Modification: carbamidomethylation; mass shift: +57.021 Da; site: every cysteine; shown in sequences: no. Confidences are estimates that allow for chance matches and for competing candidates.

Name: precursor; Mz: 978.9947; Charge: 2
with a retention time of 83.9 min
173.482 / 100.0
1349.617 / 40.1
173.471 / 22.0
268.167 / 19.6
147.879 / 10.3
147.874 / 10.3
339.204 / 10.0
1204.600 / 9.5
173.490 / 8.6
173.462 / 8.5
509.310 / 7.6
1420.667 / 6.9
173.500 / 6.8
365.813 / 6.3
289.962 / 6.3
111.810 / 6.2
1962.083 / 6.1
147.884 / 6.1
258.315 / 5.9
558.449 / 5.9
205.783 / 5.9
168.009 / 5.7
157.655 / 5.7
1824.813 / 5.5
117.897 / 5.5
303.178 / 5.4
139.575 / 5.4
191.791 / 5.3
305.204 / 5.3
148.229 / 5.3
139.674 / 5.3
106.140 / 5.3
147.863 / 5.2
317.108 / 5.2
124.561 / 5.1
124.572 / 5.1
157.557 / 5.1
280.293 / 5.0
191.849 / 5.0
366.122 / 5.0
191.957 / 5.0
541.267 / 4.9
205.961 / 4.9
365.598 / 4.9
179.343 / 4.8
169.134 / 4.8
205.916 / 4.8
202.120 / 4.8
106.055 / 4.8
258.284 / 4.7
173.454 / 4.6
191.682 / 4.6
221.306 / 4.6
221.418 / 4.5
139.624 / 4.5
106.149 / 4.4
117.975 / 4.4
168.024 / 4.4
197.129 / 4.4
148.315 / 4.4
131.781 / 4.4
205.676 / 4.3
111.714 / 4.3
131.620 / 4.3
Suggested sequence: LGVPVAAPETEAFWADQR, low, 60% or something else, low, 40%
Peak assignments: 303.178 y2 | 1349.617 y11 | 1420.667 y12

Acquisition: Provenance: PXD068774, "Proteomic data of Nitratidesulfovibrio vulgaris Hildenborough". The biological source of the sample is Nitratidesulfovibrio vulgaris str. Hildenborough. Recorded for this sample: strain: Hildenborough DSM 644; material: whole cell pellet; treatment: no sulfamethoxazole; dose: 0 µM; medium: hydrogen, acetate, sulfate; time: day 31, late stationary phase; extract: tryptic digest of crude extract. The proteins were cleaved with trypsin. Instrument = Orbitrap Fusion; fragmentation = HCD.